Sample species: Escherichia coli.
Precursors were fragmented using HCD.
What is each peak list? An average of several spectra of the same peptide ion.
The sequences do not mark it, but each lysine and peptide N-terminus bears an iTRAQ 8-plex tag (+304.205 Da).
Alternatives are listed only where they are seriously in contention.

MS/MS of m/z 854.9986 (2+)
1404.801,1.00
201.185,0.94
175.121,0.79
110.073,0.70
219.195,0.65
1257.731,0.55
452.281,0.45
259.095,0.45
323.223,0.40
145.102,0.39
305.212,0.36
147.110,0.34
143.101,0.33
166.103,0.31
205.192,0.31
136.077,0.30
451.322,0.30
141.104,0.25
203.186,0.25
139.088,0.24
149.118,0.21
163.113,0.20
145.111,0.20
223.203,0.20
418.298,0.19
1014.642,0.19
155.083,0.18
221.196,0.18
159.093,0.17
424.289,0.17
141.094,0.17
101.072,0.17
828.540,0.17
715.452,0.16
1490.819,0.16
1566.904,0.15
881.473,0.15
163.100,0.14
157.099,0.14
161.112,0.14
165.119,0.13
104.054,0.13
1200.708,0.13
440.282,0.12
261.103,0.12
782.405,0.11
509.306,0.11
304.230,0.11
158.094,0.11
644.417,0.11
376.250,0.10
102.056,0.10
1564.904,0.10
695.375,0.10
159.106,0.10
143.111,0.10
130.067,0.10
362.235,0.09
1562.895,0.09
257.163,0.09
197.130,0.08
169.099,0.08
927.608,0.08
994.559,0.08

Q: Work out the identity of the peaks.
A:
175.121 → y1
644.417 → y6
715.452 → y7
828.540 → y8
927.608 → y9
1014.642 → y10
1200.708 → y12
1257.731 → y13
452.281 → b1
509.306 → b2
695.375 → b4
782.405 → b5
881.473 → b6
994.559 → b7
158.094 → y1-NH3
257.163 → y2-NH3
424.289 → a1
102.056 → imm. E
305.212 → intact tag

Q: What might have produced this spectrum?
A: FGGESVLAGSIIVR [99%]

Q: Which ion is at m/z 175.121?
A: The signal at m/z 175.121 corresponds to y1, namely the last residue (R), charge 1+.

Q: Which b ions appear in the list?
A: b1, b2, b4, b5, b6 and b7.

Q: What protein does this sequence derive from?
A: Large ribosomal subunit protein bL27 (rpmA, P0A7L8), residues 26 to 39.

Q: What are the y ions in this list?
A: y1, y6, y7, y8, y9, y10, y12 and y13.